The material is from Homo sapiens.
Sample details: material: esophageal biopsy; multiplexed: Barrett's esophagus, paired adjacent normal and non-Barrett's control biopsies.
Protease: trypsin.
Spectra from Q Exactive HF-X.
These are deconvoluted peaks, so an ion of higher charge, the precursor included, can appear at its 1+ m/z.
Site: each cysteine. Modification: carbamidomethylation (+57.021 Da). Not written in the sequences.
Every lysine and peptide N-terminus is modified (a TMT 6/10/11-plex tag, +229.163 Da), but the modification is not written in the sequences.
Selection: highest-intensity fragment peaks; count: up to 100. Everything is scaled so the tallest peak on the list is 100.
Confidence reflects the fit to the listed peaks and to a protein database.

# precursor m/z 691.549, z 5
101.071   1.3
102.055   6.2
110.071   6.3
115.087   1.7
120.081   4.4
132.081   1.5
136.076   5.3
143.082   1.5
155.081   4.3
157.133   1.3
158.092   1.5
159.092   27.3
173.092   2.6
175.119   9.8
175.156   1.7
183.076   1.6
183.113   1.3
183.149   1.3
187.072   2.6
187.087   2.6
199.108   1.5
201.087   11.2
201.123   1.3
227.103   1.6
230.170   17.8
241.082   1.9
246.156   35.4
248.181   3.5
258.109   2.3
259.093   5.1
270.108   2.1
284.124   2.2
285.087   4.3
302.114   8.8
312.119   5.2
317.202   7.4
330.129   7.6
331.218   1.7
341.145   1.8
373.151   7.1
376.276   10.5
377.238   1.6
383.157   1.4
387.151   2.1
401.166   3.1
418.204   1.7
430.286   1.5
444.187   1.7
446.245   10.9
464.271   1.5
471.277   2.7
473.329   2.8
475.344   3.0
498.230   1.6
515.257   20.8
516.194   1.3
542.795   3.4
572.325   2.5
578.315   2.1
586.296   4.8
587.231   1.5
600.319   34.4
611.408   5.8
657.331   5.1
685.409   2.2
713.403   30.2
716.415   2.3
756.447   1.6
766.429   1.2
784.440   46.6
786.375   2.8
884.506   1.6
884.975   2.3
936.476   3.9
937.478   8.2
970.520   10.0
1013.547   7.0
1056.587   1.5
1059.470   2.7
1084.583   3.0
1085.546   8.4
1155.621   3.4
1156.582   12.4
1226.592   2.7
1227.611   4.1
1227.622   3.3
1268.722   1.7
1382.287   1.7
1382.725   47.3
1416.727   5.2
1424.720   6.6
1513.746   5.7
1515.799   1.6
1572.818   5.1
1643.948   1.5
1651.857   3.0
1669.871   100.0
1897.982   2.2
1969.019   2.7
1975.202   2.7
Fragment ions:
m/z 102.055: E immonium
m/z 115.087: int AA-CO
m/z 143.082: int AA
m/z 155.081: int PG
m/z 158.092: y(1)-NH3
m/z 159.092: W immonium
m/z 173.092: int AE-CO
m/z 175.119: y(1)
m/z 183.076: int AE-H2O
m/z 187.072: int GE
m/z 201.087: int AE
m/z 230.170: cleaved tag
m/z 241.082: int EE-H2O
m/z 246.156: y(2)
m/z 258.109: int DAA
m/z 259.093: int EE
m/z 270.108: int PGD
m/z 284.124: int PGE
m/z 302.114: int WD
m/z 312.119: int AEE-H2O
m/z 317.202: b(1)
m/z 330.129: int AEE
m/z 341.145: int APGD
m/z 373.151: int AWD
m/z 387.151: int DAAE
m/z 401.166: int AAEE
m/z 418.204: y(4)
m/z 444.187: int AWDA
m/z 471.277: b(3)
m/z 498.230: y(5)-NH3
m/z 515.257: y(5)
m/z 572.325: a(4)
m/z 586.296: y(6)
m/z 600.319: b(4)
m/z 611.408: int PGVK
m/z 657.331: y(7)
m/z 685.409: a(5)
m/z 713.403: b(5)
m/z 756.447: a(6)
m/z 766.429: b(6)-H2O
m/z 784.440: b(6)
m/z 786.375: y(8)
m/z 884.975: y(16)++
m/z 970.520: b(7)
m/z 1059.470: y(11)
m/z 1085.546: b(8)
m/z 1156.582: b(9)
m/z 1227.622: b(10)
m/z 1416.727: y(12)
m/z 1515.799: y(13)
m/z 1572.818: y(14)
m/z 1651.857: y(15)-H2O
m/z 1669.871: y(15)
m/z 1897.982: y(17)
m/z 1969.019: y(18)
Likeliest peptide: SPGELAWDAAEEAEVPGVKGSEEAAPGDAR
Probability: 0.99
Could also be: n/a
Theoretical neutral mass: 3452.7102 Da; Intensity explained: 73%; Bond coverage: 24 of 29; Source protein: Chloride intracellular channel protein 6 (CLIC6, Q96NY7); Protein positions: 322-351; Organism: Homo sapiens; Neutral mass: 3452.709 Da; Order not fixed by the main ion series: P2-G3, G20-E22, G27-D28